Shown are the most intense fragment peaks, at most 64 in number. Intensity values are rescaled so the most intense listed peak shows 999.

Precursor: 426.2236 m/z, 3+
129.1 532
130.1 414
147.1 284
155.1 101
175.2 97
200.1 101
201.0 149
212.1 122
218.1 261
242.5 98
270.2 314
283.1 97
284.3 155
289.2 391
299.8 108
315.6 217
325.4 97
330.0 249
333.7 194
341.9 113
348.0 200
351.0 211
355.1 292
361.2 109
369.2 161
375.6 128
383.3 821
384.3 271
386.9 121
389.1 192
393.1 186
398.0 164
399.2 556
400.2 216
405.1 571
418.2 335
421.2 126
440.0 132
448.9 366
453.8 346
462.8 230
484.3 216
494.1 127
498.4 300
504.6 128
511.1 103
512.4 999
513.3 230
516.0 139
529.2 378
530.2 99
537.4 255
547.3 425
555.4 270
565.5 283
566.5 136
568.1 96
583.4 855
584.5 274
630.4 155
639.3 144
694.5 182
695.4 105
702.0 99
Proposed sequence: RILEAM[+15.9949]EEAAK (firm, 99%)
Mods: oxidation on M6
Chemical formula: C53H93N15O19S
Calculated monoisotopic mass: 1275.6493 Da
Precursor error: -0.2 ppm
Cleavages seen: 8 of 10
Protein: CoA ester lyase (mclA, P71503)
Position in protein: 280-290
Measured neutral mass: 1275.649 Da
Stretches of unproven order: R1-I2, L3-E4
Matched peaks: a1 or y1-H2O 129.1, y1 147.1, y2 218.1, b2 270.2, y3 289.2, y6 2+ 348.0, b3 or y7 2+ 383.3, y4 418.2, b4 512.4, b4 M+1 513.3, y5 547.3, b5 583.4, b5 M+1 584.5

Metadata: Species sampled: Methylorubrum extorquens PA1. Recorded for this sample: strain: PA1; material: bacterial cells. The digest was prepared with trypsin. The spectra come from Orbitrap Fusion, and fragmentation was by HCD. Fragment masses are of low resolution, good to about 0.5 m/z.